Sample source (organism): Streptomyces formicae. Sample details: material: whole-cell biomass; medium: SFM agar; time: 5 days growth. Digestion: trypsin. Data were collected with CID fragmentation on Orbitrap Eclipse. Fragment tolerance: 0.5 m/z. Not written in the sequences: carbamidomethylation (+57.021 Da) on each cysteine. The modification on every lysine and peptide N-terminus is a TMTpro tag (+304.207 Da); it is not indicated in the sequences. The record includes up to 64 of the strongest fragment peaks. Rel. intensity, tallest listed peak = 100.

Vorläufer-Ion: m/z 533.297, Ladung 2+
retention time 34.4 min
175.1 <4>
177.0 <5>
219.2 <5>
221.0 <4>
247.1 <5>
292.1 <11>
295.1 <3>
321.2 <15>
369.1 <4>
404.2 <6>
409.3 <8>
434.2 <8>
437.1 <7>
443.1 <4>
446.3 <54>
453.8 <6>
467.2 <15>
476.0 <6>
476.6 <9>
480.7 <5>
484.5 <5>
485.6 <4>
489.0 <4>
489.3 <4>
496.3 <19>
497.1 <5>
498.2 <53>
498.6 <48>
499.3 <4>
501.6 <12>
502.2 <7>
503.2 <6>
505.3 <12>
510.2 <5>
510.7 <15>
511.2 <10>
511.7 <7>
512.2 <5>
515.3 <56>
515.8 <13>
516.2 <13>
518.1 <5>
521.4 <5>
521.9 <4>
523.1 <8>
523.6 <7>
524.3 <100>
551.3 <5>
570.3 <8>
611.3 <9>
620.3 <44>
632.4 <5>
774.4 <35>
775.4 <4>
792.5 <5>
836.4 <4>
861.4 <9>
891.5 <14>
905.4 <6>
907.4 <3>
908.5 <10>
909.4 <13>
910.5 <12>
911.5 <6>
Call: EADTAVR
Match confidence: high, 98%
Close rivals: n/a
Modified residues: only the fixed ones
Formula: C38[13C]7H77N11[15N]2O16
Cleavages seen: 5 of 6
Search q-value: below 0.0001
Stretches of unproven order: T4-A5
Assigned peaks: 175.1 (y1), 434.2 (b1), 446.3 (y4), 505.3 (b2), 524.3 (prec-H2O++), 620.3 (b3), 632.4 (y6), 774.4 (b5-H2O), 775.4 (b5-H2O M+1), 792.5 (b5), 891.5 (b6)